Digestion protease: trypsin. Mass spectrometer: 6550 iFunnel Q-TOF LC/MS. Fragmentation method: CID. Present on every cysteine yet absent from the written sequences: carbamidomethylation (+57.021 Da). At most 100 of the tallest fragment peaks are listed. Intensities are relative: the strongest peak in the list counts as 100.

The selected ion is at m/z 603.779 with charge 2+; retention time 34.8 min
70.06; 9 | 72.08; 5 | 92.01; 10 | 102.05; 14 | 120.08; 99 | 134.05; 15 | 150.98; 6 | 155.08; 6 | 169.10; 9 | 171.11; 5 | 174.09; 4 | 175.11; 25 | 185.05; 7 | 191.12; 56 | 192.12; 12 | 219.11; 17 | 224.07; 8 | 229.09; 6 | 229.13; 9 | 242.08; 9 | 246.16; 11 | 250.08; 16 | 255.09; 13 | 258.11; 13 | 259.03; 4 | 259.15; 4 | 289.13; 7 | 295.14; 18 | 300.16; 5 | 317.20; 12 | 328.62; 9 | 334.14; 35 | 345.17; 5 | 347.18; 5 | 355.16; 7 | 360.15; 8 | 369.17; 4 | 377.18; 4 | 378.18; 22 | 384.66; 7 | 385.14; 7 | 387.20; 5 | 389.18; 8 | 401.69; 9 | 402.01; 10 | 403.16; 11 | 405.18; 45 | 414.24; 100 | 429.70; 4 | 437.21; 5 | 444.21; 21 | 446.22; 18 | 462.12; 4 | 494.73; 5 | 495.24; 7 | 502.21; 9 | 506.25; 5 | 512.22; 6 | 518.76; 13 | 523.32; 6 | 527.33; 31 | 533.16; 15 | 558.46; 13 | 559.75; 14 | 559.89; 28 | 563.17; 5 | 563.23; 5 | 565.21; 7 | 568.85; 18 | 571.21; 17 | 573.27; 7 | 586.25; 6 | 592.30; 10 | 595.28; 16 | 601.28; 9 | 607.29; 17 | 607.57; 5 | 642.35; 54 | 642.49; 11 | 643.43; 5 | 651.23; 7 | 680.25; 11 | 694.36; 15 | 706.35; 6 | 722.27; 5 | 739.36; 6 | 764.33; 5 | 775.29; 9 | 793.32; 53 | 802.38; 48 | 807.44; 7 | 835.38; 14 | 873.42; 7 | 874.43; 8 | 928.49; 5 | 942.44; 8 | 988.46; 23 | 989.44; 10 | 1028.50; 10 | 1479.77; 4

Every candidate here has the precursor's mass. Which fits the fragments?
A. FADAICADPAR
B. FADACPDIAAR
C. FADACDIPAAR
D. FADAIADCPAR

Candidate C.

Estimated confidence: 0.99
Peak assignments:
246.16  y2+
317.20  y3+
414.24  y4+
527.33  y5+
642.35  y6+
802.38  y7+
401.69  y7++
873.42  y8+
437.21  y8++
988.46  y9+
494.73  y9++
219.11  b2+
334.14  b3+
405.18  b4+
565.21  b5+
680.25  b6+
793.32  b7+
229.13  y2-NH3+
300.16  y3-NH3+
775.29  b7-H2O+
191.12  a2+
169.10  PA internal
258.11  ADA internal
70.06  P immonium
120.08  F immonium